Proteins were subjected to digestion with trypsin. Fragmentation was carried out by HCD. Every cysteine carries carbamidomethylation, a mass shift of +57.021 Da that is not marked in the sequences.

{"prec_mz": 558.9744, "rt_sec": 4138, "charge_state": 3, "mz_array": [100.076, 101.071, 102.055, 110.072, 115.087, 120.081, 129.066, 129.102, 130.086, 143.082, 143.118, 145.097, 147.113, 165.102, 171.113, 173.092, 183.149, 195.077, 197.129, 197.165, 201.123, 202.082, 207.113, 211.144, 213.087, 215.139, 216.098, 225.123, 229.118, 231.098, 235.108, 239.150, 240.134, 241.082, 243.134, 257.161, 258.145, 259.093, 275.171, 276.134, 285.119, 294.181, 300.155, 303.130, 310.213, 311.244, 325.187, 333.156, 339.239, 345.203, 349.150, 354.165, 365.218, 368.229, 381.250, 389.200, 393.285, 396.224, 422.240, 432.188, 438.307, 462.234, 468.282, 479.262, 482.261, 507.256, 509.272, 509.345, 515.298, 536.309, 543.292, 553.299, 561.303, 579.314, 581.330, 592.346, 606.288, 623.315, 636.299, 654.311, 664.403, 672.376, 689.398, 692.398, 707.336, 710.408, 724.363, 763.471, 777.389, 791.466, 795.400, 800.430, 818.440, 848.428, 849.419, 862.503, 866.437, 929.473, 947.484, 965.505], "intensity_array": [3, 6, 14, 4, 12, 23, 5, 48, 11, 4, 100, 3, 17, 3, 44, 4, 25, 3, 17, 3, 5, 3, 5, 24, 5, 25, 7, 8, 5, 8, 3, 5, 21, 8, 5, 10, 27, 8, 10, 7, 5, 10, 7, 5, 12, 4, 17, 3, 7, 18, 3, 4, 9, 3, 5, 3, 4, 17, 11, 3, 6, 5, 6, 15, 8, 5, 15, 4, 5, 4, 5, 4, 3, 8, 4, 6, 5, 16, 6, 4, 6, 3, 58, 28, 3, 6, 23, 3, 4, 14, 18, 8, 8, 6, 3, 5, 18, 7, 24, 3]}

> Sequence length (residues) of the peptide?
15 residues long.

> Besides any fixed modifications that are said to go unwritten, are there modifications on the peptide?
No, there is none to report.

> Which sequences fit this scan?
ELEKPLVAATNSFQK, firm

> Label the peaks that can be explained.
101.071: immonium Q | 102.055: a(1) | 120.081: immonium F | 129.102: y(1)-H2O | 130.086: y(1)-NH3 | 147.113: y(1) | 215.139: a(2) | 225.123: b(2)-H2O | 243.134: b(2) | 257.161: y(2)-H2O | 258.145: y(2)-NH3 | 275.171: y(2) | 285.119: internal TNS-H2O | 303.130: internal TNS | 310.213: internal PLV | 339.239: internal KPL | 349.150: internal NSF | 354.165: b(3)-H2O | 381.250: internal PLVA | 389.200: y(7)-H2O++ | 422.240: y(3) | 438.307: internal KPLV | 468.282: internal LEKP | 482.261: b(4)-H2O | 509.272: y(4) | 553.299: p-NH3+++ | 579.314: b(5)-H2O | 606.288: y(5)-NH3 | 623.315: y(5) | 692.398: b(6)-H2O | 707.336: y(6)-NH3 | 710.408: b(6) | 724.363: y(6) | 777.389: y(7)-H2O | 791.466: b(7)-H2O | 795.400: y(7) | 848.428: y(8)-H2O | 862.503: b(8)-H2O | 866.437: y(8) | 965.505: y(9)

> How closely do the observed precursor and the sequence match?
Theoretical m/z 558.9736; mass error +1.5 ppm.

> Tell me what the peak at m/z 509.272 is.
The ion observed at m/z 509.272 is y(4). It represents the last 4 residues (SFQK), charge 1+.

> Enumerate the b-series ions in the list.
b2 and b6.

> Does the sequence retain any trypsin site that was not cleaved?
Count: 0.